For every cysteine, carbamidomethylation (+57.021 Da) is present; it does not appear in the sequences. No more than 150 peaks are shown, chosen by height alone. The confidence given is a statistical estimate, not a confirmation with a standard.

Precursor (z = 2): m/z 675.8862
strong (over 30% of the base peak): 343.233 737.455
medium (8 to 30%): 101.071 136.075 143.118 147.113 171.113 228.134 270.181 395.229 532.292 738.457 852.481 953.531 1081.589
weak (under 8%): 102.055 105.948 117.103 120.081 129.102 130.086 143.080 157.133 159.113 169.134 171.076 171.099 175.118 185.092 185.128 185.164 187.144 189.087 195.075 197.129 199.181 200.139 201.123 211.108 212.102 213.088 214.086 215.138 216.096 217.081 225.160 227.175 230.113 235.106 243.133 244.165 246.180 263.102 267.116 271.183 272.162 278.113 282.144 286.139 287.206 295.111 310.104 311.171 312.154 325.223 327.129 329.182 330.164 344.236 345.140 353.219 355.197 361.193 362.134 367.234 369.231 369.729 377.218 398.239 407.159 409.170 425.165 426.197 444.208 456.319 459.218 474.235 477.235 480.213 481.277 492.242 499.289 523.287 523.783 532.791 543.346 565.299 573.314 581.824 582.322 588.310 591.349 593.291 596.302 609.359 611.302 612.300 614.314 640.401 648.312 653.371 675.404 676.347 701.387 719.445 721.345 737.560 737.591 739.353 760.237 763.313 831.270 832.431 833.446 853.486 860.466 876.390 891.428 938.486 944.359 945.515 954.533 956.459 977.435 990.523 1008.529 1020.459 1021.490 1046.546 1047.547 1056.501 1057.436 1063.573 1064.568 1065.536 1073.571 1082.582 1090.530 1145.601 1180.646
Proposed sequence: GLVQTDPPSIPVK
Conf.: 0.99
PTMs: none
Chemical formula: C61H103N15O19
Intensity explained: 69%
Bond coverage: 11 of 12
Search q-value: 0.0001
Observed mass: 1349.758 Da
Interpreted peaks: 101.071 [Imm-Q], 129.102 [y1-H2O], 130.086 [y1-NH3], 143.118 [a2], 147.113 [y1], 169.134 [internal PV-CO], 171.113 [b2], 185.092 [internal PS], 189.087 [internal TD-CO], 197.129 [internal PV], 200.139 [internal VQ-CO], 201.123 [internal SI], 212.102 [internal QT-H2O], 213.088 [internal DP], 217.081 [internal TD], 228.134 [internal VQ], 230.113 [internal QT], 246.180 [y2], 270.181 [b3], 271.183 [b3 M+1], 282.144 [internal PPS], 311.171 [internal VQT-H2O], 325.223 [y3-H2O], 327.129 [internal QTD-H2O], 329.182 [internal VQT], 343.233 [y3], 344.236 [y3 M+1], 345.140 [internal QTD], 369.231 [y7(2+)], 369.729 [y7(2+) M+1], 395.229 [internal PPSI], 398.239 [b4], 444.208 [internal VQTD], 456.319 [y4], 481.277 [b5-H2O], 499.289 [b5], 532.292 [y10-H2O(2+)], 532.791 [y10-H2O(2+) M+1], 543.346 [y5], 581.824 [y11-H2O(2+)], 582.322 [y11-H2O(2+) M+1], 591.349 [internal PPSIPV], 596.302 [b6-H2O], 614.314 [b6], 640.401 [y6], 719.445 [y7-H2O], 737.455 [y7], 738.457 [y7 M+1], 852.481 [y8], 853.486 [y8 M+1], 953.531 [y9], 954.533 [y9 M+1], 990.523 [b10-H2O], 1008.529 [b10], 1063.573 [y10-H2O], 1064.568 [y10-NH3], 1081.589 [y10], 1180.646 [y11]
Apparently also in the isolation window: FDITIDEDGAEK [z=2] - 263.102 [b2], 477.235 [b4], 763.313 [y7], 876.390 [y8], 977.435 [y9], 1090.530 [y10]

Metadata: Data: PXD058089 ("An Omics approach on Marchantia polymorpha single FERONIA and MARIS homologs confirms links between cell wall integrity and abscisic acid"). The sample was prepared from Marchantia polymorpha. The sample: run type: fraction series; material: thallus with rhizoids; pooled conditions: Tak-1, Tak-2, Mpfer-1, Mpmri-1; extract: strong cation exchange fractionation; fraction: SCX fraction 5. Cleaved with trypsin. Spectra from Q Exactive Plus, fragmentation method HCD.